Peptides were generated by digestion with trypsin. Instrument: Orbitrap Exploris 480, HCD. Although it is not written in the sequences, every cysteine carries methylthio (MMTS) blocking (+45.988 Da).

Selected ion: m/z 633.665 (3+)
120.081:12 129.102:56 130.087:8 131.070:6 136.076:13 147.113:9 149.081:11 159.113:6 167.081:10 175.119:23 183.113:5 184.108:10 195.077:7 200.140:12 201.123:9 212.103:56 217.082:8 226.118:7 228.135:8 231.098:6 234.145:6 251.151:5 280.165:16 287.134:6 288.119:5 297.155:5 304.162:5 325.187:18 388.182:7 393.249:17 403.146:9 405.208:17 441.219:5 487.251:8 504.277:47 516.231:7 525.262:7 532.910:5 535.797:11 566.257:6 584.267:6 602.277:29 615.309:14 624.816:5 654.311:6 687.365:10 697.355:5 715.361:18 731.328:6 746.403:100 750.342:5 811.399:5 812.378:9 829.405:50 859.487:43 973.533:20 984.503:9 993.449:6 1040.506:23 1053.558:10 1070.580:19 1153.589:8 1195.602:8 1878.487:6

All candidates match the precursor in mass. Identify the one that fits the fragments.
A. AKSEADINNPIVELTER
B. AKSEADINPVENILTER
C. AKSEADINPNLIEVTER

Candidate C. Matched ions (b and y): 14 for A, 11 for B and 16 for C.

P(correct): 98%
Fragment ions:
- y6, 746.403
- internal-NP, 212.103
- b8, 829.405
- y4, 504.277
- y7, 859.487
- b6, 602.277
- y1, 175.119
- b10, 1040.506
- y8, 973.533
- y9, 1070.580
- b7, 715.361
- internal-INP, 325.187
- y3, 405.208
- y5-H2O, 615.309
- b2, 200.140
- y9++, 535.797
- internal-NP-CO, 184.108
- a7, 687.365
- y9-NH3, 1053.558
- b8-NH3, 812.378
- internal-SEAD, 403.146
- internal-VT, 201.123
- b11, 1153.589
- internal-SE, 217.082
- internal-IN, 228.135
- b5, 487.251
- y3-NH3, 388.182
- b6-H2O, 584.267
- internal-TE, 231.098
- y2-NH3, 287.134
- internal-SEA, 288.119
- y2, 304.162
- b2-NH3, 183.113
- b7-H2O, 697.355
- b8-H2O, 811.399